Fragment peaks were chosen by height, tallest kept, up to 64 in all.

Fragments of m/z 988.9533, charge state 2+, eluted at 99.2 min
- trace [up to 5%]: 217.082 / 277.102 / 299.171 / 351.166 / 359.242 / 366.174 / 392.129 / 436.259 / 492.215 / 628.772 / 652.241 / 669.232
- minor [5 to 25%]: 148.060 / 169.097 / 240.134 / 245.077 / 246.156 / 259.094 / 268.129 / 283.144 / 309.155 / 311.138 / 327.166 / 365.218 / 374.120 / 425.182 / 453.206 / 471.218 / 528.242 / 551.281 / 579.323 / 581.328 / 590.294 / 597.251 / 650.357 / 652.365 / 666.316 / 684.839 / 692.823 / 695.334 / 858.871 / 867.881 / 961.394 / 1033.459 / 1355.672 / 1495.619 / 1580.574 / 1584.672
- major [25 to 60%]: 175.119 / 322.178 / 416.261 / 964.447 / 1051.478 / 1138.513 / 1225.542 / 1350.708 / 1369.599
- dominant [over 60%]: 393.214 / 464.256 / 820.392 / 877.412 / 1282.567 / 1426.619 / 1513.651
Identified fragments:
ion	m/z
int(PA)	169.097
y1	175.119
int(PAA)	240.134
b3	322.178
int(PAAS)	327.166
a4	365.218
b4	393.214
b5	464.256
int(PAASGS)	471.218
b6	551.281
b7-H2O	590.294
y6	666.316
b8	695.334
y8	820.392
y20-H2O^2	867.881
y9	877.412
y10	964.447
y11-H2O	1033.459
y11	1051.478
y12	1138.513
y13	1225.542
y14	1282.567
y15	1369.599
y16	1426.619
b18-H2O	1495.619
b18	1513.651
b19	1584.672
Proposed sequence: (pyro)-QLPAASGSGSSSSGPGSDAAFR (almost certain, 99%)
Modified residues: cyclisation to pyroglutamate on the N-terminus; Chemical formula: C81H125N25O33; Error: +2.5 ppm; Explained intensity: 75%; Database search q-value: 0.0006; Taxon: Chlamydomonas reinhardtii; Observed mass: 1975.892 Da

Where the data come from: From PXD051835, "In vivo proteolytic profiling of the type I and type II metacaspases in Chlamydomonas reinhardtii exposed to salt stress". The sample was obtained from Chlamydomonas reinhardtii. The enzyme used for digestion was trypsin. Data were collected on Q Exactive HF.